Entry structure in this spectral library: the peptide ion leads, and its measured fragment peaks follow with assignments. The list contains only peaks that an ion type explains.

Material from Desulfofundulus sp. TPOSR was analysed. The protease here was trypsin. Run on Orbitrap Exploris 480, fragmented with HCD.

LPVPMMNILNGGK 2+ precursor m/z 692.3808
- [129.103:11] y(1)-H2O+
- [169.134:13] int PV-CO
- [183.150:22] a(2)+
- [197.128:9] int PV
- [211.145:56] b(2)+
- [310.215:15] b(3)+
- [375.204:6] y(4)+
- [488.286:9] y(5)+
- [537.777:47] y(10)++
- [715.415:5] y(7)+
- [846.452:15] y(8)+
- [977.499:12] y(9)+
- [1057.530:9] y(10)-NH3+
- [1074.550:100] y(10)+
- [1173.624:13] y(11)+
How sure: 99%